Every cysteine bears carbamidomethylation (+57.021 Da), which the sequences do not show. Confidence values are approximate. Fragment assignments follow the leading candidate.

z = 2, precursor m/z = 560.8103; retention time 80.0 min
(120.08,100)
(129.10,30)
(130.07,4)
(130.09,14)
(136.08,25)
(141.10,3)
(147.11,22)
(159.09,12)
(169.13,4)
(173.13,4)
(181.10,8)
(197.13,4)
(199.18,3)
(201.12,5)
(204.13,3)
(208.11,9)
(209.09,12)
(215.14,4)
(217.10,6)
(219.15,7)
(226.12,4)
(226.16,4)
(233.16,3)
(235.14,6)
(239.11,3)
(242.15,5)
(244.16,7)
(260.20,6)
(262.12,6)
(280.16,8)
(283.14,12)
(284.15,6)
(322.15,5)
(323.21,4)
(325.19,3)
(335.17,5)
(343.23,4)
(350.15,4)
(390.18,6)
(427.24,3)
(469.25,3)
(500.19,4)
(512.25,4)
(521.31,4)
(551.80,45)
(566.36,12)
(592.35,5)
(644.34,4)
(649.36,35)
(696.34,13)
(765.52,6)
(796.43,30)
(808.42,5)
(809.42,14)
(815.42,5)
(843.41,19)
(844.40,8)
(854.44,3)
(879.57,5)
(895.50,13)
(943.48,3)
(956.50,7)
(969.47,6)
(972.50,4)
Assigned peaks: [(147.11, "y1 +K"), (260.20, "y2 +I"), (521.31, "y4 +NF"), (592.35, "y5 +A"), (649.36, "y6 +G"), (796.43, "y7 +F"), (895.50, "y8 +V"), (226.12, "b2 +QP"), (325.19, "b3 +V"), (129.10, "y1-H2O"), (130.09, "y1-NH3"), (208.11, "b2-H2O"), (209.09, "b2-NH3"), (512.25, "b5-NH3"), (696.34, "b7-H2O"), (843.41, "b8-H2O"), (844.40, "b8-NH3"), (956.50, "b9-H2O"), (551.80, "parent-H2O^2"), (169.13, "internal PV-CO"), (197.13, "internal PV"), (262.12, "internal NF"), (390.18, "internal FGAN"), (120.08, "imm. F")]
Proposed peptides:
1. QPVFGANFIK (prob. 99%)
Modifications: none
Chemical formula: C54H81N13O13
Precursor error: -1.5 ppm
Share of listed intensity explained: 63%
Protein: WW domain-binding protein 2 (Wbp2, G3HTV2)
Residues: 84-93
Stretches of unproven order: Q1-P2, N7-F8

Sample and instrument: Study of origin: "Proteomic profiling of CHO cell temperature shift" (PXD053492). Source organism: Cricetulus griseus. For digestion, trypsin was used. The fragmentation method was HCD, and the measurements were made on Orbitrap Eclipse.